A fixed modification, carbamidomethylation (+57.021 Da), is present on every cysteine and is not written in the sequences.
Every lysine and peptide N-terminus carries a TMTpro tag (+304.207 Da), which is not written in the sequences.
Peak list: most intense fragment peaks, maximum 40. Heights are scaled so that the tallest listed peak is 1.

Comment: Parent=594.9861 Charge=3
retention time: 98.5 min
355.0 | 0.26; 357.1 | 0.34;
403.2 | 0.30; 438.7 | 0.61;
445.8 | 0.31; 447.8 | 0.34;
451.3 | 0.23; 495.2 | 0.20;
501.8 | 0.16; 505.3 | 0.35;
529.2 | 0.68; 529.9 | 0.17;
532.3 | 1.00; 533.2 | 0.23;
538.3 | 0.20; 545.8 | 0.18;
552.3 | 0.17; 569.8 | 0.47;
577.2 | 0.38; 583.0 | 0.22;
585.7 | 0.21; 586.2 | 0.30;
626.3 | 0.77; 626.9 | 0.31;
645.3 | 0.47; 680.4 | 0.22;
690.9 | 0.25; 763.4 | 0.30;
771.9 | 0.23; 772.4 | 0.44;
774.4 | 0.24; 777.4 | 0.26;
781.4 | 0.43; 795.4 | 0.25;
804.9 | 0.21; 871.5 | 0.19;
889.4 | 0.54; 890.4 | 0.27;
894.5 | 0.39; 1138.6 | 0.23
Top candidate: LDFTLDEIEDLR, confident
Elemental formula: C73[13C]7H128N16[15N]2O27; Calculated mass: 1781.9372 Da; Error: -0.4 ppm; Intensity explained: 47%; Order not fixed by the main ion series: L1-F3, D10-L11
What each peak is: 403.2 (y3) | 532.3 (y4) | 645.3 (y5) | 774.4 (y6) | 889.4 (y7) | 501.8 (y8²⁺) | 552.3 (y9²⁺) | 680.4 (b3) | 781.4 (b4) | 894.5 (b5) | 1138.6 (b7) | 569.8 (b7²⁺) | 690.9 (b9²⁺) | 804.9 (b11²⁺) | 763.4 (b4-H2O) | 505.3 (a2 or b6²⁺) | 533.2 (y4 M+1) | 890.4 (y7 M+1)

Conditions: Species sampled: Streptomyces formicae. Sample details: material: whole-cell biomass; medium: SFM agar; time: 5 days growth. Proteins were cut into peptides with trypsin. Precursors were fragmented using CID; instrument: Orbitrap Eclipse. Low-resolution MS/MS; allow 0.5 m/z on fragment masses.